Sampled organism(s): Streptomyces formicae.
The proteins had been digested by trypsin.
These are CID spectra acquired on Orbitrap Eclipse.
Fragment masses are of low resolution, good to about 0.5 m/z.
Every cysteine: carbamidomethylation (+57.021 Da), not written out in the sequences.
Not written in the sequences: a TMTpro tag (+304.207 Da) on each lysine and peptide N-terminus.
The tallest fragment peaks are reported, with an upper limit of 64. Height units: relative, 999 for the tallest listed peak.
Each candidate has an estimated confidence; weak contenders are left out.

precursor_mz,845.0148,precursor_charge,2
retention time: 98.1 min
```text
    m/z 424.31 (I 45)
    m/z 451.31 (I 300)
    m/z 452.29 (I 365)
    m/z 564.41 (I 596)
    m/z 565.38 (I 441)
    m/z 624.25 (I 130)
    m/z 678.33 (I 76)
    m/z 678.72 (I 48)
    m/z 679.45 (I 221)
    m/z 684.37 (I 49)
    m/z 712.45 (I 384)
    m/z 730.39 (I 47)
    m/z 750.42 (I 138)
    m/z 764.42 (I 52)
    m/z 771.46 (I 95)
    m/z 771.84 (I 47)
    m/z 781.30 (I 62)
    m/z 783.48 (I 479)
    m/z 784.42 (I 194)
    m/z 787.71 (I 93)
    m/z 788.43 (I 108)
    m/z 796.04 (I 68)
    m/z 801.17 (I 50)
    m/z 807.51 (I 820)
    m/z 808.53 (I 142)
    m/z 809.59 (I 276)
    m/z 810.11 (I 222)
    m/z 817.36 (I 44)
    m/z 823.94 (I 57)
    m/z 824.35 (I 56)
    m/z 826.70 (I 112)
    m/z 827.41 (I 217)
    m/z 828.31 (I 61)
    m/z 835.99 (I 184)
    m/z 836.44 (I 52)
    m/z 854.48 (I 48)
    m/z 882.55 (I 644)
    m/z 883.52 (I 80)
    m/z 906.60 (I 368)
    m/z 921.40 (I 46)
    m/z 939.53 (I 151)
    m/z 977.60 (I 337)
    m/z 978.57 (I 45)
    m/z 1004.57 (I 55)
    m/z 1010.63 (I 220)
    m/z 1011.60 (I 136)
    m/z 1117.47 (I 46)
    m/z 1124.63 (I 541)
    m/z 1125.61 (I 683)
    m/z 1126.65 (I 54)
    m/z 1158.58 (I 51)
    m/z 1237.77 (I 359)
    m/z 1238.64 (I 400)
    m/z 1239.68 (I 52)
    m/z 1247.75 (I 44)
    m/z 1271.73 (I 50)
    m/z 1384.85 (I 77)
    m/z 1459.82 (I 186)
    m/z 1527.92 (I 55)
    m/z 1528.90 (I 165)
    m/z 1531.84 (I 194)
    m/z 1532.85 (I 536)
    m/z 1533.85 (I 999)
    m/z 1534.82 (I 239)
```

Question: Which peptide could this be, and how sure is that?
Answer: FIFAVGADLK, probability 0.99

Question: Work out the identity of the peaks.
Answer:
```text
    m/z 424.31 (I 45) [a1]
    m/z 451.31 (I 300) [y1]
    m/z 452.29 (I 365) [b1]
    m/z 564.41 (I 596) [y2]
    m/z 565.38 (I 441) [n/a]
    m/z 624.25 (I 130) [n/a]
    m/z 678.33 (I 76) [n/a]
    m/z 678.72 (I 48) [n/a]
    m/z 679.45 (I 221) [y3]
    m/z 684.37 (I 49) [a3]
    m/z 712.45 (I 384) [b3]
    m/z 730.39 (I 47) [n/a]
    m/z 750.42 (I 138) [y4]
    m/z 764.42 (I 52) [n/a]
    m/z 771.46 (I 95) [n/a]
    m/z 771.84 (I 47) [n/a]
    m/z 781.30 (I 62) [n/a]
    m/z 783.48 (I 479) [b4]
    m/z 784.42 (I 194) [b4 13C]
    m/z 787.71 (I 93) [n/a]
    m/z 788.43 (I 108) [n/a]
    m/z 796.04 (I 68) [n/a]
    m/z 801.17 (I 50) [n/a]
    m/z 807.51 (I 820) [y5]
    m/z 808.53 (I 142) [y5 13C]
    m/z 809.59 (I 276) [n/a]
    m/z 810.11 (I 222) [n/a]
    m/z 817.36 (I 44) [n/a]
    m/z 823.94 (I 57) [n/a]
    m/z 824.35 (I 56) [n/a]
    m/z 826.70 (I 112) [n/a]
    m/z 827.41 (I 217) [n/a]
    m/z 828.31 (I 61) [n/a]
    m/z 835.99 (I 184) [precursor-H2O++]
    m/z 836.44 (I 52) [n/a]
    m/z 854.48 (I 48) [a5]
    m/z 882.55 (I 644) [b5]
    m/z 883.52 (I 80) [b5 13C]
    m/z 906.60 (I 368) [y6]
    m/z 921.40 (I 46) [n/a]
    m/z 939.53 (I 151) [b6]
    m/z 977.60 (I 337) [y7]
    m/z 978.57 (I 45) [y7 13C]
    m/z 1004.57 (I 55) [n/a]
    m/z 1010.63 (I 220) [b7]
    m/z 1011.60 (I 136) [b7 13C]
    m/z 1117.47 (I 46) [n/a]
    m/z 1124.63 (I 541) [y8]
    m/z 1125.61 (I 683) [b8]
    m/z 1126.65 (I 54) [b8 13C]
    m/z 1158.58 (I 51) [n/a]
    m/z 1237.77 (I 359) [y9]
    m/z 1238.64 (I 400) [b9]
    m/z 1239.68 (I 52) [b9 13C]
    m/z 1247.75 (I 44) [n/a]
    m/z 1271.73 (I 50) [n/a]
    m/z 1384.85 (I 77) [n/a]
    m/z 1459.82 (I 186) [n/a]
    m/z 1527.92 (I 55) [n/a]
    m/z 1528.90 (I 165) [n/a]
    m/z 1531.84 (I 194) [n/a]
    m/z 1532.85 (I 536) [n/a]
    m/z 1533.85 (I 999) [n/a]
    m/z 1534.82 (I 239) [n/a]
```

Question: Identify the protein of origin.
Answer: Enoyl-CoA hydratase / 3-hydroxyacyl-CoA dehydrogenase / 3-hydroxybutyryl-CoA epimerase (KY5_6197c, A0A291QIE8), residues 89 to 98; number of other genes with the same peptide: 1.

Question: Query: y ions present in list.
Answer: y1, y2, y3, y4, y5, y6, y7, y8 and y9.